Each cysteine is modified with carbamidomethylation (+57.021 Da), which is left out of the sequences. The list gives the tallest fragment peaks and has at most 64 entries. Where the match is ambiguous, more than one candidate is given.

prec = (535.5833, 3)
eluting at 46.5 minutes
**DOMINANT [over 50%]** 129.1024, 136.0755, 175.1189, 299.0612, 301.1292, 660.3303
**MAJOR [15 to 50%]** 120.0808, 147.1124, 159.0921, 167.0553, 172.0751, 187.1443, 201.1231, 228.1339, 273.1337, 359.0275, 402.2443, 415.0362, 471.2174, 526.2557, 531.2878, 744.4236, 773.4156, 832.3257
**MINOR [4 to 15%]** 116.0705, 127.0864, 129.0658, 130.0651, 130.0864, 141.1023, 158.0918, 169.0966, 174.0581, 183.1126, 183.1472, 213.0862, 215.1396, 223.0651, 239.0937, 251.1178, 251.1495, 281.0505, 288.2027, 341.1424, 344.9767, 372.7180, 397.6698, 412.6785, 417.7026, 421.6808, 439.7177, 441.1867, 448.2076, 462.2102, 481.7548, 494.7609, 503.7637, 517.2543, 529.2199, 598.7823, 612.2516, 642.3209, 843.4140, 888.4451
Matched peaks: 175.1189 [y1+ +R] | 288.2027 [y2+ +I] | 402.2443 [y3+ +N] | 531.2878 [y4+ +E] | 660.3303 [y5+ +E] | 773.4156 [y6+ +I] | 888.4451 [y7+ +D] | 172.0751 [b2++ +[+42.0106]-HY] | 529.2199 [b3+ +W] | 832.3257 [b6+ +TSD] | 158.0918 [y1-NH3+] | 642.3209 [y5-H2O+] | 612.2516 [b4-H2O+] | 136.0755 [Y immonium] | 159.0921 [W immonium]
Top candidate: [+42.0106]-HYWTSDIEENIR, probability 0.30
Measured neutral mass: 1603.728 Da

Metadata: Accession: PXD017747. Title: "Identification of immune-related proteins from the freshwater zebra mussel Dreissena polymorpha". Sample source (organism): Dreissena polymorpha. Digestion protease: trypsin. The measurements were made on Q Exactive HF.